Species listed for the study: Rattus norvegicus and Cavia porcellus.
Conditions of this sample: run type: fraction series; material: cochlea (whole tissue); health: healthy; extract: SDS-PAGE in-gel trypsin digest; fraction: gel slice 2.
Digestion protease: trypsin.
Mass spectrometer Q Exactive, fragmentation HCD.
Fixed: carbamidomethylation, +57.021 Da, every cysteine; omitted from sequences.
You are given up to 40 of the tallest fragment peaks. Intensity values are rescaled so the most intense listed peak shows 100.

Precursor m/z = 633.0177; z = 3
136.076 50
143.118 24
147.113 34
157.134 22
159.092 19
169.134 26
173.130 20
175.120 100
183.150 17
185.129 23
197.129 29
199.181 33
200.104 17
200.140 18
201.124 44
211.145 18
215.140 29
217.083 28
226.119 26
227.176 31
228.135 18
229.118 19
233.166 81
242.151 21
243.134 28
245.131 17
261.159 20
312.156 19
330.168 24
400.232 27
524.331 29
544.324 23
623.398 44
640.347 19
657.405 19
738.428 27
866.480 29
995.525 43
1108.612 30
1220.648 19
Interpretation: FLSELAQLEQDVHLVR 99%
Mods: none | Error: +10.9 ppm | Share of listed intensity explained: 38% | Protein: Myomesin 2 (MYOM2, H0UYH2) | Position in protein: 109-124 | Organism: Cavia porcellus | Residues whose order the peaks leave open: F1-L2, S3-Q7, H13-V15
Identified fragments:
175.120	y1
233.166	a2
623.398	y5
995.525	y8
1108.612	y9
866.480	y7
524.331	y4
738.428	y6
330.168	int LSE
261.159	b2
312.156	int LSE-H2O